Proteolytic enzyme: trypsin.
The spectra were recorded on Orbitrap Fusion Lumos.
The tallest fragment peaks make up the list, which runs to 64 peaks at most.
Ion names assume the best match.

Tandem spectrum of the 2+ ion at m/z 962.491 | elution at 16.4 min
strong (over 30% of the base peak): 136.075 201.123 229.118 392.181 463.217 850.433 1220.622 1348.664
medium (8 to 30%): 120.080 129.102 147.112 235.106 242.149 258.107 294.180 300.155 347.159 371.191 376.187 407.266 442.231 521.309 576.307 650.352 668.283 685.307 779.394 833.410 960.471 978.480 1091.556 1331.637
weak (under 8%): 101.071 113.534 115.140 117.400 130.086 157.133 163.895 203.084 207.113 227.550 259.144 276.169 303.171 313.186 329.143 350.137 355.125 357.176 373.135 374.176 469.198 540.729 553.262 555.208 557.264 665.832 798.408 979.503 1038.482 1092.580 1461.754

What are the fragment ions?
y1 +K 147.11
y2 +F 294.18
y3 +L 407.27
y4 +N 521.31
y5 +E 650.35
y6 +E 779.39
y7 +A 850.43
y8 +Q 978.48
y9 +I 1091.56
y10 +E 1220.62
y11 +Q 1348.66
y12 +I 1461.75
b2 +DL 229.12
b3 +Y 392.18
b4 +A 463.22
b5 +I 576.31
b7 +QE 833.41
y1-H2O 129.10
y1-NH3 130.09
y2-H2O 276.17
y8-H2O 960.47
y11-NH3 1331.64
y11-H2O^2 665.83
b3-H2O 374.18
a2 201.12
internal YA-CO 207.11
internal YA 235.11
internal IQ 242.15
internal QE 258.11
internal AIQ 313.19
internal QAE 329.14
internal EEN-H2O 355.13
internal ENL 357.18
internal IQE 371.19
internal EEN 373.14
internal AIQE 442.23
imm Q 101.07
imm F 120.08
imm Y 136.08

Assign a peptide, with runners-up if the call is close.
DLYAIQEIQAEENLFK 99%

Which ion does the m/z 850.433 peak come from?
What appears at m/z 850.433 is y7, namely the last 7 residues (AEENLFK), charge 1+.

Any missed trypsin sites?
Count: 0.

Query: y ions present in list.
y1, y2, y3, y4, y5, y6, y7, y8, y9, y10, y11 and y12.

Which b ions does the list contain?
b2, b3, b4, b5 and b7.